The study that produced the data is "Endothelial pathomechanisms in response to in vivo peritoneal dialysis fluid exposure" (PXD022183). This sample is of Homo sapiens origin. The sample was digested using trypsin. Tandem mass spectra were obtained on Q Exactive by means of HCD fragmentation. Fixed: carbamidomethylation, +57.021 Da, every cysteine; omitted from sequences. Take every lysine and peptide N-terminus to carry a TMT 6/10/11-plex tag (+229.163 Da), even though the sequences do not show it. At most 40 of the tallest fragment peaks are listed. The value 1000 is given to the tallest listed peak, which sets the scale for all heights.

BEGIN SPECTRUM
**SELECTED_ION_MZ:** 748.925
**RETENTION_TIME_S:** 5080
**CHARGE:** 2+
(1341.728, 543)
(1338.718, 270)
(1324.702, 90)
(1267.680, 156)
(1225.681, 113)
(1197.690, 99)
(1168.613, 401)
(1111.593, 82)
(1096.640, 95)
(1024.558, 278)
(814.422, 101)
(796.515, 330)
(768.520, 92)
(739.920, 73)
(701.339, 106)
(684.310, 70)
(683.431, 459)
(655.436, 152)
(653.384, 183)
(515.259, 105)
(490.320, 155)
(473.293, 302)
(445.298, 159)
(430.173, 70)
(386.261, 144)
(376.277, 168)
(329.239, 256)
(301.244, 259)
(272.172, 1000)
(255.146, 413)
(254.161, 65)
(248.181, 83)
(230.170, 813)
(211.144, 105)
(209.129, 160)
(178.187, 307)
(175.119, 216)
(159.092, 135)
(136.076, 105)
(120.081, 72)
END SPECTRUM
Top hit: VGSPIIWGGEPR, 0.99
Elemental formula: C66[13C]4H110N17[15N]O18 | Calculated mass: 1495.8350 Da | Cleavages seen: 9 of 11 | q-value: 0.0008 | Specificity: one end was not made by the enzyme
Peak annotations:
| m/z | ion |
|---|---|
| 159.092 | imm W |
| 175.119 | y1 |
| 211.144 | internal-PI |
| 230.170 | tag ion |
| 254.161 | y2-H2O |
| 255.146 | y2-NH3 |
| 272.172 | y2 |
| 301.244 | a1 |
| 329.239 | b1 |
| 386.261 | b2 |
| 430.173 | internal-WGGE |
| 445.298 | a3 |
| 473.293 | b3 |
| 515.259 | y5 |
| 655.436 | a5 |
| 683.431 | b5 |
| 684.310 | y6-NH3 |
| 701.339 | y6 |
| 739.920 | precursor-H2O++ |
| 768.520 | a6 |
| 796.515 | b6 |
| 814.422 | y7 |
| 1024.558 | y9 |
| 1096.640 | b9 |
| 1111.593 | y10 |
| 1168.613 | y11 |
| 1197.690 | a10 |
| 1225.681 | b10 |